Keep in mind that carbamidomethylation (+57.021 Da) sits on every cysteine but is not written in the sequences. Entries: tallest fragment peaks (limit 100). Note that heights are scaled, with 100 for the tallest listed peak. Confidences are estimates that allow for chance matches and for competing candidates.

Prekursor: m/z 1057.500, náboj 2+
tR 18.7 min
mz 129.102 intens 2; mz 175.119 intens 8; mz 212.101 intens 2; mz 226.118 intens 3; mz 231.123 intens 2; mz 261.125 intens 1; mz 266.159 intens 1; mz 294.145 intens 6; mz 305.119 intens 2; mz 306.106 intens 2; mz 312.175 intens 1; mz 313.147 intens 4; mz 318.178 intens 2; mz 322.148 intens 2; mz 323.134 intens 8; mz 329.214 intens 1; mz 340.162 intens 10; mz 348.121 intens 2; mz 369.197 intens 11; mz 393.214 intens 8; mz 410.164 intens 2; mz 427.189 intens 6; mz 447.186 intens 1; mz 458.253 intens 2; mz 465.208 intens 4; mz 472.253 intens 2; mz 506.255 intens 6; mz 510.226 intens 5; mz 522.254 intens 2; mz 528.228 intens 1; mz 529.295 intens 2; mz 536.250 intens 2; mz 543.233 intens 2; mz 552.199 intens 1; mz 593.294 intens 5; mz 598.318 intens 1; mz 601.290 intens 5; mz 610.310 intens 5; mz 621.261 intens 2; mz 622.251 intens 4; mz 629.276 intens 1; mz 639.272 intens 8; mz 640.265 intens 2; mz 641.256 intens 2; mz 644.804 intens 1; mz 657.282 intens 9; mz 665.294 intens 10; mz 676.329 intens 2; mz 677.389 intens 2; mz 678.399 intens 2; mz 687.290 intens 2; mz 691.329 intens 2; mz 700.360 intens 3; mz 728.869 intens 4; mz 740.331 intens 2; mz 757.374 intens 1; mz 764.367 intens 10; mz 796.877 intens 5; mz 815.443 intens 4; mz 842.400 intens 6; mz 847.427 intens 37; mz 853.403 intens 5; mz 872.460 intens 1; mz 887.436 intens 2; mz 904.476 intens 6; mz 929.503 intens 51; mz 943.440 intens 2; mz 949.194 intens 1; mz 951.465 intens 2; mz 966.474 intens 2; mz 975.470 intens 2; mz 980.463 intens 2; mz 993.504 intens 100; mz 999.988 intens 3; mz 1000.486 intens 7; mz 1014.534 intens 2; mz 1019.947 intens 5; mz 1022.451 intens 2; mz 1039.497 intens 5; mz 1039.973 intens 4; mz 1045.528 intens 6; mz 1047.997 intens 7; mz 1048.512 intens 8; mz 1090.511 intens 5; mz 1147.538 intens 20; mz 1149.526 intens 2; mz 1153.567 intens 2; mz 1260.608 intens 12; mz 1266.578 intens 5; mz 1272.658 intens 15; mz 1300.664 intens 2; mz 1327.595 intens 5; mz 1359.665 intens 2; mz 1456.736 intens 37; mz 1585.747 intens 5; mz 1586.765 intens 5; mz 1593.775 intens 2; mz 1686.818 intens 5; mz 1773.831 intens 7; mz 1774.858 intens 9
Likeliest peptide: NPQSTEPVLGGGEPPFHGHR selected as M+1
Confidence in the match: 90%
Close rivals: none found
PTMs: none
Formula: C92H137N29O29
Monoisotopic mass: 2112.0137 Da
Bond coverage: 15 of 19
Source protein: Haloacid dehalogenase-like hydrolase domain-containing 5 (HDHD5, Q9BXW7)
Protein positions: 370-389
Organism: Homo sapiens
Observed mass: 2112.985 Da (M+1 peak)
Residues whose order the peaks leave open: G11-E13, P14-F16
Peaks accounted for:
m/z 175.119: y1
m/z 312.175: y2
m/z 369.197: y3
m/z 506.255: y4
m/z 847.427: y7
m/z 1090.511: y10
m/z 1147.538: y11
m/z 1260.608: y12
m/z 1359.665: y13
m/z 1456.736: y14
m/z 728.869: y14²⁺
m/z 1585.747: y15
m/z 1686.818: y16
m/z 1773.831: y17
m/z 887.436: y17²⁺
m/z 951.465: y18²⁺
m/z 999.988: y19²⁺
m/z 212.101: b2
m/z 340.162: b3
m/z 427.189: b4
m/z 528.228: b5
m/z 657.282: b6
m/z 853.403: b8
m/z 966.474: b9
m/z 1266.578: b13
m/z 322.148: b3-H2O
m/z 323.134: b3-NH3
m/z 410.164: b4-NH3
m/z 510.226: b5-H2O
m/z 639.272: b6-H2O
m/z 640.265: b6-NH3
m/z 1047.997: prec-H2O²⁺
m/z 1048.512: prec-NH3²⁺
m/z 313.147: int(PQS)
m/z 1000.486: y19²⁺+i

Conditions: Origin (species): Homo sapiens. Enzymatic digestion was performed using trypsin. Fragmentation used: HCD.